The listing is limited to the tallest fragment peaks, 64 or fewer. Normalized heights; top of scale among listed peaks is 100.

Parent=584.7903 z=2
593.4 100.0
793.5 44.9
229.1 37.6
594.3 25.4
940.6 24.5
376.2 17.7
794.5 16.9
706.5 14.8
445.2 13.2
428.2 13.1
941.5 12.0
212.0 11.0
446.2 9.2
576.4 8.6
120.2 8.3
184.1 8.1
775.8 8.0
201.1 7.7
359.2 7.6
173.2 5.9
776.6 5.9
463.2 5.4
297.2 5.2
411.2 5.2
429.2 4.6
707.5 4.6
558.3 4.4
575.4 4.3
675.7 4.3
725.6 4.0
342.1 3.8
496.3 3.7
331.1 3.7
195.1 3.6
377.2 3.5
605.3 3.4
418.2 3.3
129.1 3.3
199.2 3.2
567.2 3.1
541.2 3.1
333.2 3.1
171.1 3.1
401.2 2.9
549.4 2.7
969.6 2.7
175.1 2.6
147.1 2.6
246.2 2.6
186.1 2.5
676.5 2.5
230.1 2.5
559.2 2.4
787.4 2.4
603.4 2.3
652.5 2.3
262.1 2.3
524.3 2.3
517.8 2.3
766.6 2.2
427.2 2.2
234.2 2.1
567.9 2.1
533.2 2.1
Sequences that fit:
* NNFSIPYTGR - 0.99
Theoretical neutral mass: 1167.5673 Da; Protein: HI0933 family protein (Ccel_1058, B8I9F8); Location: 73-82; Species: Ruminiclostridium cellulolyticum
Peaks accounted for: 120.2 = F immonium, 175.1 = y1, 201.1 = a2, 212.0 = b2-17, 229.1 = b2, 297.2 = y5^2+, 333.2 = y3, 359.2 = b3-17, 376.2 = b3, 377.2 = b3 M+1, 445.2 = b4-18, 463.2 = b4, 496.3 = y4, 558.3 = b5-18, 575.4 = y5-18, 593.4 = y5, 594.3 = y5 M+1, 706.5 = y6, 707.5 = y6 M+1, 793.5 = y7, 794.5 = y7 M+1, 940.6 = y8, 941.5 = y8 M+1

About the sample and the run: Recorded for this sample: organism: Ruminiclostridium cellulolyticum + Desulfovibrio vulgaris + Methanospirillum hungatei + Methanosaeta concilii; strain: H10 + Hildenborough + JF-1 + GP6; material: cells (quad-culture cell pellet); medium: modified VM medium with 10 g/L cellulose. Digest: trypsin. Spectra from LTQ Orbitrap Elite, fragmentation method HCD. Fragment m/z values are accurate only to about 0.5.